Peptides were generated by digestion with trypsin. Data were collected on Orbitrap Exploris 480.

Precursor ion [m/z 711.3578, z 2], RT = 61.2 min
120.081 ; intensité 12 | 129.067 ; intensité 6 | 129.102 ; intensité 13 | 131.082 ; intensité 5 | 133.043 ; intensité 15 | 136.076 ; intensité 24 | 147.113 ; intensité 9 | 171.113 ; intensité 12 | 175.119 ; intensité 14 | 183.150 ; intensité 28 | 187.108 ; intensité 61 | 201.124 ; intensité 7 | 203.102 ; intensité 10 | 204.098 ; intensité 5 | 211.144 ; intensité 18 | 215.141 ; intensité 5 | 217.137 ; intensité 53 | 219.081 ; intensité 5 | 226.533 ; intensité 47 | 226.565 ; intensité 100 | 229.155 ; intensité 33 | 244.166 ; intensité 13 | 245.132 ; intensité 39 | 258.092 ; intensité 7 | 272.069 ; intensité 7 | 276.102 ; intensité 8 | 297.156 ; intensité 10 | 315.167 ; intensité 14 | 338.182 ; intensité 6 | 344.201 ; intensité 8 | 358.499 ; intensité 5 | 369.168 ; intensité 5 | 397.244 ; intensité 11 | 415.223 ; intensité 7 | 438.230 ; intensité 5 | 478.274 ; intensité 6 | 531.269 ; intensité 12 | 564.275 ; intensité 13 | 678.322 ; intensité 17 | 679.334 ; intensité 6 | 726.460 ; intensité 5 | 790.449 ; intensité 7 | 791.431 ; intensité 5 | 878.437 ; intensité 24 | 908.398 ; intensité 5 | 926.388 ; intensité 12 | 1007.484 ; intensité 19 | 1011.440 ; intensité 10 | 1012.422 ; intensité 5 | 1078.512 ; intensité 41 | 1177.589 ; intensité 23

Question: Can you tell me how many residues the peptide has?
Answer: Its length is 12 residues.

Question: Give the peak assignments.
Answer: 175.12 y1; 338.18 y2; 564.28 y4; 678.32 y5; 878.44 y7; 1007.48 y8; 1078.51 y9; 1177.59 y10; 245.13 b2; 344.20 b3; 217.14 a2; 297.16 int. SIN-H2O; 315.17 int. SIN; 136.08 immonium Y

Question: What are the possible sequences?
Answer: MLVAESINPEYR
Estimated probability: 99%
Also possible: none close

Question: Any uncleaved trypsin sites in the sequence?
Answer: None present.

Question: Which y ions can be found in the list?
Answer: y1, y2, y4, y5, y7, y8, y9 and y10.

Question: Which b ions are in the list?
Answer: b2 and b3.

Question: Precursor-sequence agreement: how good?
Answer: Compared with the calculated m/z (711.3583), the error amounts to -0.7 ppm.